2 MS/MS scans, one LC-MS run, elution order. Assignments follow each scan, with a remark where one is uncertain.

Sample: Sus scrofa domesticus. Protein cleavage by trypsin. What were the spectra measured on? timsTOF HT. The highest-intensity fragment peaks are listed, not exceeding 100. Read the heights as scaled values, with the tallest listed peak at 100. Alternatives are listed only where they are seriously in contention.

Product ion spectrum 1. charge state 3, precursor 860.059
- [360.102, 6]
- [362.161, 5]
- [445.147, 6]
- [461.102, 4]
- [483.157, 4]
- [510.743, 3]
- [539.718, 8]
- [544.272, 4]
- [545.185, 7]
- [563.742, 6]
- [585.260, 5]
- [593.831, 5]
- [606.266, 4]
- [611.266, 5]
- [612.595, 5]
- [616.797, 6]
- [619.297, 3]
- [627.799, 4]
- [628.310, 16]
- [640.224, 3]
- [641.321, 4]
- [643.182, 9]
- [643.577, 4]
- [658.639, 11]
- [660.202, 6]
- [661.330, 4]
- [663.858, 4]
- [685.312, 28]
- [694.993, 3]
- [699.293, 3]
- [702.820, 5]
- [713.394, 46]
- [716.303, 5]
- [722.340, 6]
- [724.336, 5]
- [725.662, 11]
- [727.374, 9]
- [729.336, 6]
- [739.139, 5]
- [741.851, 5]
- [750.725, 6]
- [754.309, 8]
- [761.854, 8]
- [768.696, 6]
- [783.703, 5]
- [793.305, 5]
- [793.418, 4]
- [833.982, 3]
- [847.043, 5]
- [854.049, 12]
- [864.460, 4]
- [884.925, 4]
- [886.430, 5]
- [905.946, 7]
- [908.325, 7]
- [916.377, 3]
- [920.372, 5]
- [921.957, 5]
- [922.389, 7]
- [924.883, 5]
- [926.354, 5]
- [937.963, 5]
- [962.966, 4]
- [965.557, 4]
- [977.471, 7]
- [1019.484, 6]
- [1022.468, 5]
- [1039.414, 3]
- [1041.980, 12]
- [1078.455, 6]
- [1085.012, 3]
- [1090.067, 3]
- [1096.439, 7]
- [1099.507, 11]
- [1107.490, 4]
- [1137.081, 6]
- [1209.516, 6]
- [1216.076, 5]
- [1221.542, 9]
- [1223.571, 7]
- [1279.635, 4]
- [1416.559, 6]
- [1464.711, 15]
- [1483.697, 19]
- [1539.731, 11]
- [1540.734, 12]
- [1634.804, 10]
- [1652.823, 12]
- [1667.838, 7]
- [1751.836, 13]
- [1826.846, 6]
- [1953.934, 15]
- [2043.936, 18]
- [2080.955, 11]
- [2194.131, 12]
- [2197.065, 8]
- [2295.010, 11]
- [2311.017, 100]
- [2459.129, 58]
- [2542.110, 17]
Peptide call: SLERNLPSDNQDLGLDGQEDDFT
Confidence: 0.90
Not ruled out: none
Ion assignments: 926.35: y8, 1039.41: y9, 1096.44: y10, 1209.52: y11, 713.39: b6, 627.80: b11++, 685.31: b12++, 741.85: b13++, 1539.73: b14, 1652.82: b15, 2459.13: b22, 793.31: y7-H2O, 908.33: y8-H2O, 793.42: b7-NH3, 619.30: b11-NH3++, 1464.71: b13-H2O, 761.85: b14-NH3++, 1634.80: b15-H2O, 2295.01: b21-NH3, 1221.54: b22-NH3++, 854.05: p-H2O+++, 360.10: EDD internal, 1540.73: b14 iso1

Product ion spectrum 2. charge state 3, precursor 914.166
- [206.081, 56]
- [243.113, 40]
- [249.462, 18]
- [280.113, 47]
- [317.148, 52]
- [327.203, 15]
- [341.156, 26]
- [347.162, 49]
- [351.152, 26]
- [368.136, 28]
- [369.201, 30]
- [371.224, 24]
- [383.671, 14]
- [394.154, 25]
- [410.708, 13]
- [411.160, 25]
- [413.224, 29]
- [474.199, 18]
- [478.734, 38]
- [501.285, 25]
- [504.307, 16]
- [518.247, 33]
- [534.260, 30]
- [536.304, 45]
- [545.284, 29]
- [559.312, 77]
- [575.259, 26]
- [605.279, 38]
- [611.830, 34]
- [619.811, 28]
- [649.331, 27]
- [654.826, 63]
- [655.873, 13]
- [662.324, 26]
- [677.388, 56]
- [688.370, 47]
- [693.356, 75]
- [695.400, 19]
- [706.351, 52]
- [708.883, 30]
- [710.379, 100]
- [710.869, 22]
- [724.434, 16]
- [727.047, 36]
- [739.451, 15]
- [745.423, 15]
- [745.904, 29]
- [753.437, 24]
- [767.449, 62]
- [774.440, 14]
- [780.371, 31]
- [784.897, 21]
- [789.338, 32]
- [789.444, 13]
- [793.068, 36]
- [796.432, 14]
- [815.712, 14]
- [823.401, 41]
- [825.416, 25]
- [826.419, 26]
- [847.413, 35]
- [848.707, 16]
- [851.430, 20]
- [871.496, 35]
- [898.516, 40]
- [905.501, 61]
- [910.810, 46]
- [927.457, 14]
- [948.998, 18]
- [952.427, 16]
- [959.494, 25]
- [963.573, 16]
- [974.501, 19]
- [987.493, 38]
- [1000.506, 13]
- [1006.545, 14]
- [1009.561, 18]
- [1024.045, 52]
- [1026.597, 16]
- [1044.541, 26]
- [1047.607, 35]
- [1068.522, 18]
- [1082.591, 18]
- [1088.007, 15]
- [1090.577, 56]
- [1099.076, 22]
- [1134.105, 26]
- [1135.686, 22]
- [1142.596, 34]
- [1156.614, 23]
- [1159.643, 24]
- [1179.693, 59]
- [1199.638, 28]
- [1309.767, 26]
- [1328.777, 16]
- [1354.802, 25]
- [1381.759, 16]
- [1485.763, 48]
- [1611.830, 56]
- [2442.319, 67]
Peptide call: TMNVFLKDSITTWEILAVSLSDKK isolated at M+1
Confidence: 0.45
Not ruled out: none
Ion assignments: 677.39: y6, 745.42: y13++, 706.35: b6, 575.26: b5-H2O